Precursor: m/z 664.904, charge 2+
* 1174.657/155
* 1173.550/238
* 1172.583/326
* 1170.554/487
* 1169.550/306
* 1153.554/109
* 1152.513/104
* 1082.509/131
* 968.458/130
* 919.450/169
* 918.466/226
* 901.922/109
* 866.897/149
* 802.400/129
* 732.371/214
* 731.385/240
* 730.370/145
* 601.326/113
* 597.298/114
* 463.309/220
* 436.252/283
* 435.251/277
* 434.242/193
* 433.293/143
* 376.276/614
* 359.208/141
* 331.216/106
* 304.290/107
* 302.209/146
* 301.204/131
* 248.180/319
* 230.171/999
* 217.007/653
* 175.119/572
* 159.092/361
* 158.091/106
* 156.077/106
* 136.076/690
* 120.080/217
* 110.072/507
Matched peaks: 376.28 is y1; 136.08 is Y immonium; 230.17 is tag ion
Proposed sequence: [+229.1629]-YGVQLYK[+229.1629] (low, 50%) / [+229.1629]-AHHVRPARR (very low, 5%)
More than one peptide fits the precursor and some of the fragments.
Precursor neutral mass: 1327.793 Da

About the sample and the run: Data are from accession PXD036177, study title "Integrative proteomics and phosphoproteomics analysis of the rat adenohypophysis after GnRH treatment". Sample: Rattus norvegicus. Sample details: material: adenohypophysis; multiplexed conditions: negative control and GnRH (gonadorelin) treated. Proteins were digested with trypsin. Note that the data were acquired on Q Exactive HF with HCD fragmentation.